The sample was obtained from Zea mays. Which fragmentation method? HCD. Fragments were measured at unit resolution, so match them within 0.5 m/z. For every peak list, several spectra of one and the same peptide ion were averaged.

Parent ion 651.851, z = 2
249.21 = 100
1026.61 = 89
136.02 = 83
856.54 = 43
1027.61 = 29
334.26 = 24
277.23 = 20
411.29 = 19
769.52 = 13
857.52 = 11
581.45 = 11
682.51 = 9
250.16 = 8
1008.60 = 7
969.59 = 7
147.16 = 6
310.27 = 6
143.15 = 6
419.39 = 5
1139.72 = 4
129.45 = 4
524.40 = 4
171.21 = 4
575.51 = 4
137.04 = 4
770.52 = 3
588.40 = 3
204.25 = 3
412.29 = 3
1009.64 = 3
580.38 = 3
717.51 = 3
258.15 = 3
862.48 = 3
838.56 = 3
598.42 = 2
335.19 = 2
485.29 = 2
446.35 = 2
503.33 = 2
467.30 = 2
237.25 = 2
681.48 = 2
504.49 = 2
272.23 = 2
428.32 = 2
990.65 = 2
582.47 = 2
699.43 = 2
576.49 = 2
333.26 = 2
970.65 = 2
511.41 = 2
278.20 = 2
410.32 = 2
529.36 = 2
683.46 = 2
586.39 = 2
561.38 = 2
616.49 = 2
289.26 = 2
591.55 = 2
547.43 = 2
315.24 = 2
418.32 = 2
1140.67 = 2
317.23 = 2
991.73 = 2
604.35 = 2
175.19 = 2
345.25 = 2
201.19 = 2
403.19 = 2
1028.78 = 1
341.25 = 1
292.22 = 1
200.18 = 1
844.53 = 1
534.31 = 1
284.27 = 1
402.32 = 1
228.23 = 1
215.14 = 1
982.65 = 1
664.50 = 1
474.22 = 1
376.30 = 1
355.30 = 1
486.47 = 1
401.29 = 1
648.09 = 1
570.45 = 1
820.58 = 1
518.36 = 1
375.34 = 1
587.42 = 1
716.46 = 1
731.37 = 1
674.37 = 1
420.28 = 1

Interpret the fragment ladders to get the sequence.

The precursor m/z of 651.851 at charge 2+ translates to a neutral mass of 1301.687 Da.

y series read C-terminus first; origin at water plus a proton (19.018):
y1 147.16: +128.14 = K/Q
y2 310.27: +163.11 = Y
y3 411.29: +101.02 = T
y4 524.40: +113.11 = L/I
y5 581.45: +57.05 = G
y6 682.51: +101.06 = T
y7 769.52: +87.01 = S
y8 856.54: +87.02 = S
y9 969.59: +113.05 = L/I
y10 1026.61: +57.02 = G
y11 1139.72: +113.11 = L/I
Intact peptide (MH+) less the final y ion: 162.97 = Y

Beginning at a proton (1.007), read the b ions from the N-terminus:
b2 277.23: +276.22 = tentatively E + F, or E + M(+15.99), or L/I + Y, order unknown
b3 334.26: +57.03 = G

The peptide in the match is YIGLSSTGITYK, at 1301.687 Da by calculation. Note that the steps do not separate L from I or K from Q.

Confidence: near certain
Assigned peaks:
| m/z | ion |
|---|---|
| 147.16 | y1 |
| 310.27 | y2 |
| 411.29 | y3 |
| 524.40 | y4 |
| 581.45 | y5 |
| 682.51 | y6 |
| 769.52 | y7 |
| 856.54 | y8 |
| 969.59 | y9 |
| 1026.61 | y10 |
| 1139.72 | y11 |
| 277.23 | b2 |
| 334.26 | b3 |
| 838.56 | y8-H2O |
| 1008.60 | y10-H2O |
| 249.21 | a2 |
| 419.39 | a4 |
| 412.29 | y3 isotope |
| 582.47 | y5 isotope |
| 683.46 | y6 isotope |
| 770.52 | y7 isotope |
| 857.52 | y8 isotope |
| 970.65 | y9 isotope |
| 1027.61 | y10 isotope |
| 1140.67 | y11 isotope |